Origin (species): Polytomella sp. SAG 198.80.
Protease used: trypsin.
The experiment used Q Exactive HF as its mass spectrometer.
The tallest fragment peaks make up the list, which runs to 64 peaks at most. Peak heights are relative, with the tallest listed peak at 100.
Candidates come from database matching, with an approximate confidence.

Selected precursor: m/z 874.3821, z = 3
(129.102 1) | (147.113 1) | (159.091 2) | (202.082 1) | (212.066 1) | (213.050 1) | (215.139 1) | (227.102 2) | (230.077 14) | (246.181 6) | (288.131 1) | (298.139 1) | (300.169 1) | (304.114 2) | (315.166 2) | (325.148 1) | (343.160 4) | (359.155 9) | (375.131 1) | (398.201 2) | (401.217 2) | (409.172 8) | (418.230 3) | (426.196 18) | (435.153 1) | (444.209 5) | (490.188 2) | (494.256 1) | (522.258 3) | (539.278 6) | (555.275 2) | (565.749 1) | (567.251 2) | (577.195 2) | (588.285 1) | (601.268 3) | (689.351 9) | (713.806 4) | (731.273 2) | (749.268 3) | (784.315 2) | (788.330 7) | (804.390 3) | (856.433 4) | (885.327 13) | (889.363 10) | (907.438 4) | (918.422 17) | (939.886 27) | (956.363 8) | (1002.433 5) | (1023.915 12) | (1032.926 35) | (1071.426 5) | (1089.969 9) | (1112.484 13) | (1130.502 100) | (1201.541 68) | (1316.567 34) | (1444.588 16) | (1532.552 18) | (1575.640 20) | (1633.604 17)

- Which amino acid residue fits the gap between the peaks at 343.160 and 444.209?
  The step is 101.049; threonine (T) has residue mass 101.048 and matches it.

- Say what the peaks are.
  129.102 y1-H2O, 147.113 y1, 159.091 imm. W, 202.082 a2, 212.066 b2-H2O, 213.050 b2-NH3, 215.139 int. LT, 230.077 b2, 246.181 y2, 288.131 int. WT, 300.169 int. LW, 304.114 int. TSD, 315.166 a3, 325.148 b3-H2O, 343.160 b3, 375.131 int. DMQ, 401.217 int. TLW, 418.230 y4, 426.196 b4-H2O, 435.153 int. TSDM, 444.209 b4, 490.188 int. WTSD, 539.278 b5-H2O, 565.749 y10^2, 601.268 y11^2, 689.351 y6, 713.806 y13-H2O^2, 788.330 y14^2, 804.390 y7, 889.363 y16^2, 918.422 y8, 939.886 y17^2, 1023.915 y18-H2O^2, 1032.926 y18^2, 1112.484 y10-H2O, 1130.502 y10, 1201.541 y11, 1316.567 y12, 1575.640 y14

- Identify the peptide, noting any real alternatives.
  #1 DNLTLWTSDMQDAPDNDRDGDVK (99%)

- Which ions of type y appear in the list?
  y1, y2, y4, y6, y7, y8, y10, y11, y12, y14, y16, y17 and y18.

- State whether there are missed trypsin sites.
  1, after R18.